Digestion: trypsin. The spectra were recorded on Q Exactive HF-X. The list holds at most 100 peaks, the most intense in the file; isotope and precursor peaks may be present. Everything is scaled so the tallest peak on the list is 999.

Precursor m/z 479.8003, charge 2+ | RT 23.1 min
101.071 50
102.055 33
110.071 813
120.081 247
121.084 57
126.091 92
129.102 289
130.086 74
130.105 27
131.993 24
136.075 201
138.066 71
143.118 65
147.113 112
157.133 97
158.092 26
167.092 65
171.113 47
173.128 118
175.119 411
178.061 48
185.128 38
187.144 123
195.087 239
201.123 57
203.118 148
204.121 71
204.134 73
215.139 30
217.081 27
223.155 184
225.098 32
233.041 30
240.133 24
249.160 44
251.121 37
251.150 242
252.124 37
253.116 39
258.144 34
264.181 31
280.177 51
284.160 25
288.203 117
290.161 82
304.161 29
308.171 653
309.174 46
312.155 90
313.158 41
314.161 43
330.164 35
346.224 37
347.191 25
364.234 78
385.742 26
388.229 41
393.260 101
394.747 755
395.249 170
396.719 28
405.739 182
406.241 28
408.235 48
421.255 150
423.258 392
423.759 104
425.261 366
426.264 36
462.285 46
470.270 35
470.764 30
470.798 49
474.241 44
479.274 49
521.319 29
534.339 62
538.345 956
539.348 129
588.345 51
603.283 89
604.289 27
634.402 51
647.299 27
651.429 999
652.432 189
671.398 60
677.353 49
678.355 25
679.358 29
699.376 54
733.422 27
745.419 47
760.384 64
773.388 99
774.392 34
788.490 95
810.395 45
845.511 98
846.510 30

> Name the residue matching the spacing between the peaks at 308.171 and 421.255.
A difference of 113.084 is observed; it matches leucine or isoleucine (L/I), residue mass 113.084.

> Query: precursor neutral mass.
A neutral mass of 957.586 Da follows from (m/z − 1.00728) × 2.

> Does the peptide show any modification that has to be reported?
Modifications to report: none.

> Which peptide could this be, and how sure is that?
- LGHLLHIR [firm, 99%]

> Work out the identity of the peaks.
[(651.429, "y(5)"), (538.345, "y(4)"), (110.071, "immonium H"), (394.747, "y(6)^2"), (308.171, "b(3)"), (175.119, "y(1)"), (423.258, "y(7)^2"), (425.261, "y(3)"), (251.150, "int. HL"), (195.087, "int. GH"), (652.432, "y(5) M+1"), (223.155, "int. HL-28"), (395.249, "y(6)^2 M+1"), (421.255, "b(4)"), (539.348, "y(4) M+1"), (288.203, "y(2)"), (423.759, "y(7)^2 M+1"), (393.260, "a(4)"), (845.511, "y(7)"), (788.490, "y(6)"), (290.161, "b(3)-18"), (364.234, "int. HLL"), (167.092, "int. GH-28"), (143.118, "a(2)"), (534.339, "b(5)"), (671.398, "b(6)"), (634.402, "y(5)-17"), (280.177, "a(3)"), (470.798, "p-18^2"), (408.235, "y(3)-17"), (171.113, "b(2)"), (309.174, "b(3) M+1"), (426.264, "y(3) M+1"), (846.510, "y(7) M+1"), (521.319, "y(4)-17"), (158.092, "y(1)-17")]

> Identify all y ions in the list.
y1, y2, y3, y4, y5, y6 and y7.

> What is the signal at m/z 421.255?
What appears at m/z 421.255 is b(4), namely the first 4 residues (LGHL), charge 1+.

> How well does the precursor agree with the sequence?
Calculated m/z 479.8009 implies an error of -1.2 ppm.